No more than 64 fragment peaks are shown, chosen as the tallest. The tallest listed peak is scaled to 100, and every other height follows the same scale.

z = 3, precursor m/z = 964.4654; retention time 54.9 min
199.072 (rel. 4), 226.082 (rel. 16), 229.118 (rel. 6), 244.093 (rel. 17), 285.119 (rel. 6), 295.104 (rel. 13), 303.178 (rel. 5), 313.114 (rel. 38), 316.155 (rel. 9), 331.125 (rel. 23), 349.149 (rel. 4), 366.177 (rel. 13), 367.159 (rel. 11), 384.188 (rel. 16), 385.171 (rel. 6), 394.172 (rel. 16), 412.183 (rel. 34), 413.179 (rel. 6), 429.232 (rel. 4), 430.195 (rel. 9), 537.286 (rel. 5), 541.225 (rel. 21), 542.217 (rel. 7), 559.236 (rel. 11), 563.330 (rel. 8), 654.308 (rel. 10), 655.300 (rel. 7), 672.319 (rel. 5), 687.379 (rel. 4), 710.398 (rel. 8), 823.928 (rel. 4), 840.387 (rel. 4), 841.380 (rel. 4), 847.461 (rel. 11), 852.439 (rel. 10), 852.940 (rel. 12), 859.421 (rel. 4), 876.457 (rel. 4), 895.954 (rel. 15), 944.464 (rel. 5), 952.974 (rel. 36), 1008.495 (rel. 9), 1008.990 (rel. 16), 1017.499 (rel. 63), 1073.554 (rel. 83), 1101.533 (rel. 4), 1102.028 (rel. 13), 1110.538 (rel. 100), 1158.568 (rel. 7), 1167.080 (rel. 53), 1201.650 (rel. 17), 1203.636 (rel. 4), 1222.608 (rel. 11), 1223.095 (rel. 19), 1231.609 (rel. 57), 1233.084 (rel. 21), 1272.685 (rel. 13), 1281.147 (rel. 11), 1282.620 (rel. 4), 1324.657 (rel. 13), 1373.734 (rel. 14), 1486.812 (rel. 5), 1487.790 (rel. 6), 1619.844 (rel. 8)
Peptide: ENSVELWENSGC(cam)LTAKPEHFFLQR
How sure: 0.99
Chemical formula: C128H191N35O40S
Calculated mass: 2890.3708 Da
Precursor error: +1.2 ppm
Intensity explained: 84%
Backbone bonds with an ion: 19 of 23
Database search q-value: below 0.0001
Taxon: Photorhabdus laumondii
Measured neutral mass: 2890.374 Da
Residues whose order the peaks leave open: E1-N2, P17-E18, F21-L22, Q23-R24
Peaks accounted for:
199.072 (rel. 4) <n/a>, 226.082 (rel. 16) <b2-H2O>, 229.118 (rel. 6) <internal-VE>, 244.093 (rel. 17) <b2>, 285.119 (rel. 6) <n/a>, 295.104 (rel. 13) <n/a>, 303.178 (rel. 5) <y2>, 313.114 (rel. 38) <b3-H2O>, 316.155 (rel. 9) <internal-SVE>, 331.125 (rel. 23) <b3>, 349.149 (rel. 4) <n/a>, 366.177 (rel. 13) <n/a>, 367.159 (rel. 11) <n/a>, 384.188 (rel. 16) <n/a>, 385.171 (rel. 6) <n/a>, 394.172 (rel. 16) <n/a>, 412.183 (rel. 34) <b4-H2O>, 413.179 (rel. 6) <b4-H2O M+1>, 429.232 (rel. 4) <internal-SVEL>, 430.195 (rel. 9) <b4>, 537.286 (rel. 5) <y8²⁺>, 541.225 (rel. 21) <b5-H2O>, 542.217 (rel. 7) <n/a>, 559.236 (rel. 11) <b5>, 563.330 (rel. 8) <y4>, 654.308 (rel. 10) <b6-H2O>, 655.300 (rel. 7) <b6-NH3>, 672.319 (rel. 5) <b6>, 687.379 (rel. 4) <n/a>, 710.398 (rel. 8) <y5>, 823.928 (rel. 4) <y13²⁺>, 840.387 (rel. 4) <b7-H2O>, 841.380 (rel. 4) <b7-NH3>, 847.461 (rel. 11) <y6>, 852.439 (rel. 10) <y14²⁺>, 852.940 (rel. 12) <y14²⁺ M+1>, 859.421 (rel. 4) <n/a>, 876.457 (rel. 4) <n/a>, 895.954 (rel. 15) <y15²⁺>, 944.464 (rel. 5) <y16-NH3²⁺>, 952.974 (rel. 36) <y16²⁺>, 1008.495 (rel. 9) <y17-H2O²⁺>, 1008.990 (rel. 16) <y17-NH3²⁺>, 1017.499 (rel. 63) <y17²⁺>, 1073.554 (rel. 83) <y8>, 1101.533 (rel. 4) <y18-H2O²⁺>, 1102.028 (rel. 13) <y18-NH3²⁺>, 1110.538 (rel. 100) <y18²⁺>, 1158.568 (rel. 7) <y19-NH3²⁺>, 1167.080 (rel. 53) <y19²⁺>, 1201.650 (rel. 17) <y9>, 1203.636 (rel. 4) <n/a>, 1222.608 (rel. 11) <n/a>, 1223.095 (rel. 19) <y20-NH3²⁺>, 1231.609 (rel. 57) <y20²⁺>, 1233.084 (rel. 21) <n/a>, 1272.685 (rel. 13) <y10>, 1281.147 (rel. 11) <y21²⁺>, 1282.620 (rel. 4) <n/a>, 1324.657 (rel. 13) <y22²⁺>, 1373.734 (rel. 14) <y11>, 1486.812 (rel. 5) <y12>, 1487.790 (rel. 6) <n/a>, 1619.844 (rel. 8) <n/a>

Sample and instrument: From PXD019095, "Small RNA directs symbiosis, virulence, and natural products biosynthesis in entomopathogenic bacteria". Origin (species): Photorhabdus laumondii. The study examines how the Hfq-dependent small RNA ArcZ controls specialized metabolite production in entomopathogenic bacteria by base-pairing with the mRNA of the repressor HexA. Label-free proteomics of bacterial cell pellets was used alongside transcriptomics to describe the regulon. enzyme=trypsin. MS instrument: Q Exactive.